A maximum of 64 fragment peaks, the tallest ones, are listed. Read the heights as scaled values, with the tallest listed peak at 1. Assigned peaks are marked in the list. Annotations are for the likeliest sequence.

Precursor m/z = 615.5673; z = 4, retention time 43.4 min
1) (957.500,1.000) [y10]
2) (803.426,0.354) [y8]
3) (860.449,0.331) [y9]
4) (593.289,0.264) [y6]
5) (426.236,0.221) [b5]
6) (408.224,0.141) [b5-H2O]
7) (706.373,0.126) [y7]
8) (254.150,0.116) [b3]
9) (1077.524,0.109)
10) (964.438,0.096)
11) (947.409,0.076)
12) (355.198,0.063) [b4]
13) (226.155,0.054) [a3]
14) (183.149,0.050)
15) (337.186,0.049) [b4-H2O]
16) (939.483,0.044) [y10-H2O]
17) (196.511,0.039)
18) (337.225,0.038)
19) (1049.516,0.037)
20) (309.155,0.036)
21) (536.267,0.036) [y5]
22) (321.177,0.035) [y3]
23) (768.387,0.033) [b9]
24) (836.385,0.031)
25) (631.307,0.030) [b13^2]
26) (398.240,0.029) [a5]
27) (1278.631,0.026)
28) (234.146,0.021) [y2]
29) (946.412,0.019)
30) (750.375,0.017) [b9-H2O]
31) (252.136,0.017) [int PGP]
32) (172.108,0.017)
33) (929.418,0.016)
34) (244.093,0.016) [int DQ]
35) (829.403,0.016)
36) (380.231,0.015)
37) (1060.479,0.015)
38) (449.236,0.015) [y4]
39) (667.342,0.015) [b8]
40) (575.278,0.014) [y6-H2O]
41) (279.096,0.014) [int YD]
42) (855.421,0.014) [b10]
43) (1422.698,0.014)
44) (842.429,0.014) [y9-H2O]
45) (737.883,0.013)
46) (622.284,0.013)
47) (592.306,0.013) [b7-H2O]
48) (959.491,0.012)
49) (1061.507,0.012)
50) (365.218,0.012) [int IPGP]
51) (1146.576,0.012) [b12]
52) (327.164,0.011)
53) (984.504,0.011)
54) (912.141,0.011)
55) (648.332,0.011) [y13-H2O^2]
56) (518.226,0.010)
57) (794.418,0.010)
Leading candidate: PGVTAPSGTSKYDQIPGPLGSQSSK
Est. probability: 99%
Modifications: none
Elemental formula: C106H171N29O38
Monoisotopic mass: 2458.2340 Da
Precursor mass error: +2.5 ppm
Matched intensity: 81%
Bond coverage: 17 of 24
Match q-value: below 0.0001
Species: Sordaria macrospora
Measured neutral mass: 2458.240 Da
Order taken from the database: P1-V3, P6-G8, K11-Y12, Q14-I15, S24-K25

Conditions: The analysed material came from Sordaria macrospora. Peptides were produced with trypsin as the protease.